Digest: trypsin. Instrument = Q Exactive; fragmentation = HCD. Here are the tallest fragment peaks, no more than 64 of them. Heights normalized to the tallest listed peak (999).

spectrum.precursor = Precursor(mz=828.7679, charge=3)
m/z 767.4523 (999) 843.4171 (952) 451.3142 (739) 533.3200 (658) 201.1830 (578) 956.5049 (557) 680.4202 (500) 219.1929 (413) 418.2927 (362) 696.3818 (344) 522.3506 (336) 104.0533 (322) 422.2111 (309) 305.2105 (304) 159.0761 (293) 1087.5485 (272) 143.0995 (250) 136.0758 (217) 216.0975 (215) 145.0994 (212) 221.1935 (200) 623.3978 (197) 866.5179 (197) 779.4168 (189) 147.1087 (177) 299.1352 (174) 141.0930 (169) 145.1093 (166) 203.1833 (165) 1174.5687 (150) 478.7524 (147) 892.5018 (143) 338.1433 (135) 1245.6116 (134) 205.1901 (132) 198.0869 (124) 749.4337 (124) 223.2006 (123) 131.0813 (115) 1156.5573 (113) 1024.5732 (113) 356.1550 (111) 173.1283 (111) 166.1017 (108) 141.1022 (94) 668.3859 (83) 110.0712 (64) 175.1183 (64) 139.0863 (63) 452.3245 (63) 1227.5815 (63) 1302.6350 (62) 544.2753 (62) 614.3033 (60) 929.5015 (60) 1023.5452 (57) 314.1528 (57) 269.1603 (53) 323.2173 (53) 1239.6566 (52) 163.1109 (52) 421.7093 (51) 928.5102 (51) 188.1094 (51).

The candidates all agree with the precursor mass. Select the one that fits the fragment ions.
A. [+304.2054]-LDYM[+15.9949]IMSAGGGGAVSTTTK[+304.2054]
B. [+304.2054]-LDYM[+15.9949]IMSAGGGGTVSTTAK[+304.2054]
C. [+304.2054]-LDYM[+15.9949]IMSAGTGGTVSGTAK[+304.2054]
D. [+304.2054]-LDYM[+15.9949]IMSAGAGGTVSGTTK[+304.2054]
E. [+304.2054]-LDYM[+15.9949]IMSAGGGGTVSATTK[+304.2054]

C, namely [+304.2054]-LDYM[+15.9949]IMSAGTGGTVSGTAK[+304.2054]. The number of matched b and y ions is 10 for A, 12 for B, 15 for C, 10 for D and 10 for E.

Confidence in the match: 99%
Fragment assignments: y1 451.3142, y2 522.3506, y3 623.3978, y4 680.4202, y5 767.4523, y6 866.5179, b1 418.2927, b2 533.3200, b3 696.3818, b4 843.4171, b5 956.5049, b6 1087.5485, b7 1174.5687, b8 1245.6116, b9 1302.6350, y5-H2O 749.4337, b4-CH4SO 779.4168, b5-CH4SO 892.5018, b6-CH4SO 1023.5452, b7-H2O 1156.5573, a3 668.3859, a5 928.5102, int SA-CO 131.0813, int SA 159.0761, int SAG-H2O 198.0869, int SAG 216.0975, imm(M) 104.0533, imm(Y) 136.0758, intact tag 305.2105